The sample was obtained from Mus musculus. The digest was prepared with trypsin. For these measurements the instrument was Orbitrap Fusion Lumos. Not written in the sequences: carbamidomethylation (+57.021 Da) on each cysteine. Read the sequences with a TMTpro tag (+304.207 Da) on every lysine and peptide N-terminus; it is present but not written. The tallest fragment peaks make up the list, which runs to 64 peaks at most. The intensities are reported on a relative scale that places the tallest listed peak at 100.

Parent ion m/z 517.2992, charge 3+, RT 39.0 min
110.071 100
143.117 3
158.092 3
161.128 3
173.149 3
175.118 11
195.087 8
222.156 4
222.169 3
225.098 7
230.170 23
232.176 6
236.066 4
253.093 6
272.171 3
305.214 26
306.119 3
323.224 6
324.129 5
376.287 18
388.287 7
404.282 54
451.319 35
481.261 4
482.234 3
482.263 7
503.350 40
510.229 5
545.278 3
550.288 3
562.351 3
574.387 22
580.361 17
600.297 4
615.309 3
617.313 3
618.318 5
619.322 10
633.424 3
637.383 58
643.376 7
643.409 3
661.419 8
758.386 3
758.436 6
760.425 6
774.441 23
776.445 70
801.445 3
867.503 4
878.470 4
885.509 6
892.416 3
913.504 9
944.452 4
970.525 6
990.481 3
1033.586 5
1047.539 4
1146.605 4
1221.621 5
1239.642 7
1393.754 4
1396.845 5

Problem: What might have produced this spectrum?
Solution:
#1 VVASDHGEK - firm

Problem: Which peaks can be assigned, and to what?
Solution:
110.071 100 immonium H
143.117 3 unassigned
158.092 3 unassigned
161.128 3 unassigned
173.149 3 unassigned
175.118 11 unassigned
195.087 8 HG internal
222.156 4 unassigned
222.169 3 unassigned
225.098 7 DH-CO internal
230.170 23 unassigned
232.176 6 unassigned
236.066 4 unassigned
253.093 6 DH internal
272.171 3 unassigned
305.214 26 tag ion
306.119 3 HGE-H2O internal
323.224 6 unassigned
324.129 5 HGE internal
376.287 18 a1
388.287 7 unassigned
404.282 54 b1
451.319 35 y1
481.261 4 unassigned
482.234 3 unassigned
482.263 7 unassigned
503.350 40 b2
510.229 5 unassigned
545.278 3 unassigned
550.288 3 b8++
562.351 3 y2-H2O
574.387 22 b3
580.361 17 y2
600.297 4 unassigned
615.309 3 unassigned
617.313 3 unassigned
618.318 5 unassigned
619.322 10 unassigned
633.424 3 a4
637.383 58 y3
643.376 7 unassigned
643.409 3 b4-H2O
661.419 8 b4
758.386 3 unassigned
758.436 6 b5-H2O
760.425 6 unassigned
774.441 23 y4
776.445 70 b5
801.445 3 unassigned
867.503 4 unassigned
878.470 4 unassigned
885.509 6 a6
892.416 3 unassigned
913.504 9 b6
944.452 4 unassigned
970.525 6 b7
990.481 3 unassigned
1033.586 5 unassigned
1047.539 4 y7
1146.605 4 y8
1221.621 5 unassigned
1239.642 7 unassigned
1393.754 4 unassigned
1396.845 5 unassigned

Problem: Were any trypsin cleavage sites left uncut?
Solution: It has none.